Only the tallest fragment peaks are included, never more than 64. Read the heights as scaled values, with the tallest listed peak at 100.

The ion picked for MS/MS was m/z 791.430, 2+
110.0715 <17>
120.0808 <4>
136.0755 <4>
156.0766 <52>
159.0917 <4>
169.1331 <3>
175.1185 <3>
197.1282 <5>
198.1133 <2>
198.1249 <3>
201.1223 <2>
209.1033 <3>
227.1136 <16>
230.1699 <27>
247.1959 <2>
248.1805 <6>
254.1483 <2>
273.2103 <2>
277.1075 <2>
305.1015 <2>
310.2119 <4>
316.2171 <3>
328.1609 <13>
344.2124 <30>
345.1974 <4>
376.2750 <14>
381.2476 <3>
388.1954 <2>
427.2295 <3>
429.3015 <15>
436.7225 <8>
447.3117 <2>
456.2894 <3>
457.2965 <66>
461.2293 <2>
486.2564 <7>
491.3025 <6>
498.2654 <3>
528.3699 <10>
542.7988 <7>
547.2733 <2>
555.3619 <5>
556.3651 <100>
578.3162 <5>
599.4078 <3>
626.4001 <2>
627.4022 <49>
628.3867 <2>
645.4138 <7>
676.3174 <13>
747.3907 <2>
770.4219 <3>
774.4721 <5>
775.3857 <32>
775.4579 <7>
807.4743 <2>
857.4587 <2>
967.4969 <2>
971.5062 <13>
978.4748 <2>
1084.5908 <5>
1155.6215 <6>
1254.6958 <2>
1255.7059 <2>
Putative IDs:
1. [+229.1629]-DMAEVPVIAVTAH (99%)
Molecular formula: C67[13C]4H117N16[15N]O21S
Share of listed intensity explained: 35%
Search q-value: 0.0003
Order not shown by the fragments: M2-A3, P6-V7
Interpreted peaks:
110.0715 <17> H immonium
120.0808 <4> unassigned
136.0755 <4> unassigned
156.0766 <52> y1
159.0917 <4> unassigned
169.1331 <3> unassigned
175.1185 <3> unassigned
197.1282 <5> unassigned
198.1133 <2> unassigned
198.1249 <3> unassigned
201.1223 <2> unassigned
209.1033 <3> y2-H2O
227.1136 <16> y2
230.1699 <27> whole tag
247.1959 <2> unassigned
248.1805 <6> unassigned
254.1483 <2> unassigned
273.2103 <2> unassigned
277.1075 <2> unassigned
305.1015 <2> unassigned
310.2119 <4> PVI internal
316.2171 <3> unassigned
328.1609 <13> y3
344.2124 <30> unassigned
345.1974 <4> b1
376.2750 <14> unassigned
381.2476 <3> PVIA internal
388.1954 <2> unassigned
427.2295 <3> y4
429.3015 <15> unassigned
436.7225 <8> unassigned
447.3117 <2> unassigned
456.2894 <3> unassigned
457.2965 <66> unassigned
461.2293 <2> unassigned
486.2564 <7> unassigned
491.3025 <6> unassigned
498.2654 <3> y5
528.3699 <10> unassigned
542.7988 <7> unassigned
547.2733 <2> b3
555.3619 <5> unassigned
556.3651 <100> unassigned
578.3162 <5> unassigned
599.4078 <3> unassigned
626.4001 <2> unassigned
627.4022 <49> unassigned
628.3867 <2> unassigned
645.4138 <7> unassigned
676.3174 <13> b4
747.3907 <2> a5
770.4219 <3> unassigned
774.4721 <5> unassigned
775.3857 <32> b5
775.4579 <7> unassigned
807.4743 <2> y8
857.4587 <2> unassigned
967.4969 <2> unassigned
971.5062 <13> b7
978.4748 <2> unassigned
1084.5908 <5> b8
1155.6215 <6> b9
1254.6958 <2> b10
1255.7059 <2> b10+i

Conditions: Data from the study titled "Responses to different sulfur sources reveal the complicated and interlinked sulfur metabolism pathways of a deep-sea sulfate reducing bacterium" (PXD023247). The biological material was derived from Oceanidesulfovibrio marinus. Sample details: run type: fraction series; strain: CS1; material: cells. The enzyme used for digestion was trypsin. Instrument: Q Exactive Plus, HCD.